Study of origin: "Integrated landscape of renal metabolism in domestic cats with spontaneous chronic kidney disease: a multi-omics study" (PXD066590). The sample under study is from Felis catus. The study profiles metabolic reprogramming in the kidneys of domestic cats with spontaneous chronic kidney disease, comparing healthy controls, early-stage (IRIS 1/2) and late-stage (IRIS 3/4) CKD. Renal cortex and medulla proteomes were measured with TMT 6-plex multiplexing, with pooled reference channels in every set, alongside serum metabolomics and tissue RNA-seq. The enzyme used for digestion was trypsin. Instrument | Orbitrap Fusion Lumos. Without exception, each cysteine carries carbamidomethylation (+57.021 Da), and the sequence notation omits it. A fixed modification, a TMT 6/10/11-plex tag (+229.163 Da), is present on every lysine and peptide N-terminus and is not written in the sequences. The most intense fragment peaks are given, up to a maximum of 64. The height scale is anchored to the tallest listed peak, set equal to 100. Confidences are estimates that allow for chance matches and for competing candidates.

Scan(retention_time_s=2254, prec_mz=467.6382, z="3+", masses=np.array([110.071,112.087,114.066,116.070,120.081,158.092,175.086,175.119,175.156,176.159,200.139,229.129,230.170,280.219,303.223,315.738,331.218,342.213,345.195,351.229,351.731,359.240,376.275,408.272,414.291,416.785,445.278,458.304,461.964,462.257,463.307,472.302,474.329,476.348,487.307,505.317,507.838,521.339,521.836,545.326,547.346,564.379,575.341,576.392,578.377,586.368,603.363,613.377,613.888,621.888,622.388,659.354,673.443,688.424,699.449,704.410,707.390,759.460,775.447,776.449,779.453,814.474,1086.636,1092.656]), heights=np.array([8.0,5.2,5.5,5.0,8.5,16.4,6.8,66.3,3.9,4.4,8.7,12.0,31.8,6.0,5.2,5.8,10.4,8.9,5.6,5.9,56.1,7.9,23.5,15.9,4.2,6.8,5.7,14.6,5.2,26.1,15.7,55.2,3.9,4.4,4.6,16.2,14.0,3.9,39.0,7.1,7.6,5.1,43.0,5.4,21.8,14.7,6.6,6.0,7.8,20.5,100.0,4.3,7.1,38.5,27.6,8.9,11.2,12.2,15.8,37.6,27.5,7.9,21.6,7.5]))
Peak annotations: 175.119 (y1 +R), 359.240 (y3 +LA), 458.304 (y4 +V), 586.368 (y5 +Q), 699.449 (y6 +L), 814.474 (y7 +D), 351.731 (b2++ +KD), 408.272 (b3++ +L), 472.302 (b4++ +Q), 521.836 (b5++ +V), 578.377 (b6++ +L), 158.092 (y1-NH3), 229.129 (y2-NH3), 342.213 (y3-NH3), 461.964 (parent-NH3+++), 112.087 (imm. R-NH3), 230.170 (cleaved tag)
Rank 1: KDLQVLAR
Confidence in the match: 99%
Close rivals: nothing close
PTMs: only the fixed ones
Elemental formula: C57[13C]8H115N15[15N]2O16
Cleavages seen: 7 of 7
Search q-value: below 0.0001
Measured neutral mass: 1399.893 Da
Order taken from the database: none